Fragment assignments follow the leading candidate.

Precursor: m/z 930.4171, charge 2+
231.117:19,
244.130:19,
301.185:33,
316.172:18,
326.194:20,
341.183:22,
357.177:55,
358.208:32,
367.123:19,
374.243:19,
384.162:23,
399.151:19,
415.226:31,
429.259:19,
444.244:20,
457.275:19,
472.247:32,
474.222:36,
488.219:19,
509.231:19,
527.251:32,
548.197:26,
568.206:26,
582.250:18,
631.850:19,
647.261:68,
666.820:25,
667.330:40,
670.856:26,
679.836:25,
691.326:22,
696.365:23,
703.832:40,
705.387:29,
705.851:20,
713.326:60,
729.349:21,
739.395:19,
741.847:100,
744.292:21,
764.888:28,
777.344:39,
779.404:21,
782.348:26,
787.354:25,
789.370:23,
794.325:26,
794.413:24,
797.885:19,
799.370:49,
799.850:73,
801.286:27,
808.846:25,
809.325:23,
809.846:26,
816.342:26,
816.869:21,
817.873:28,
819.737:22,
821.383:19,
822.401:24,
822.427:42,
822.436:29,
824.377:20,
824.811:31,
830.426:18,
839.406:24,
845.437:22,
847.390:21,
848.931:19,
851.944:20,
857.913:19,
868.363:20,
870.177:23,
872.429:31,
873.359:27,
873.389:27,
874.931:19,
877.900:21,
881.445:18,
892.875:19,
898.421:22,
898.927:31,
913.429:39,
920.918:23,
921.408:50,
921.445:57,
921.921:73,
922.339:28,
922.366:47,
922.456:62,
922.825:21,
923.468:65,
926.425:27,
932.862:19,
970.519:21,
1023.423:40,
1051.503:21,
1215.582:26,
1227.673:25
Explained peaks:
| m/z | ion |
|---|---|
| 301.19 | y3 |
| 415.23 | y4 |
| 647.26 | b6 |
| 713.33 | y13^2 |
| 741.85 | y14^2 |
| 921.41 | prec-H2O^2 |
| 921.92 | prec-NH3^2 |
| 1023.42 | b10 |
Plausible peptides:
1. YVDGPDYGGVFQM(+15.99)NPGK, 0.90
Calculated mass: 1858.8196 Da; Matched intensity: 16%; Bond coverage: 6 of 16; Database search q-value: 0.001; Measured neutral mass: 1858.820 Da; Order not fixed by the main ion series: Y1-D3, P5-D6, Y7-V10, F11-M13, P15-K17

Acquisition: Sampled organism(s): Phocaeicola dorei CL02T00C15. Proteolytic enzyme: trypsin. Mass spectrometer: timsTOF Pro.